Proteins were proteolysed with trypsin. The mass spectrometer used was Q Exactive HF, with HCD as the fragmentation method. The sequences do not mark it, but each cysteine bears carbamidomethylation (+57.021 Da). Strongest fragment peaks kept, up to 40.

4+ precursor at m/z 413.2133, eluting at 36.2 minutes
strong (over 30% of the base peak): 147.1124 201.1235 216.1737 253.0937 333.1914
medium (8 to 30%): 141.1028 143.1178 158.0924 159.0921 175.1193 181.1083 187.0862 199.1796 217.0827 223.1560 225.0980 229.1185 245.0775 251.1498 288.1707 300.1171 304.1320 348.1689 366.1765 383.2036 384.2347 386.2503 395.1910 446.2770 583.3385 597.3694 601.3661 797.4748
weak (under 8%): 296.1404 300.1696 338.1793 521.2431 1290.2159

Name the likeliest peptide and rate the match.
HDIKDEDTIHIWK
How sure: almost certain, 99%

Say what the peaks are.
* 147.1124 = y1
* 333.1914 = y2
* 446.2770 = y3
* 583.3385 = y4
* 797.4748 = y6
* 253.0937 = b2
* 366.1765 = b3
* 348.1689 = b3-H2O
* 225.0980 = a2
* 338.1793 = a3
* 159.0921 = imm(W)

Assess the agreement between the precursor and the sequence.
Expected m/z 413.2125; deviation +1.9 ppm.

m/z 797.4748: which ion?
The peak at m/z 797.4748 belongs to y6, i.e. the last 6 residues (TIHIWK), charge 1+.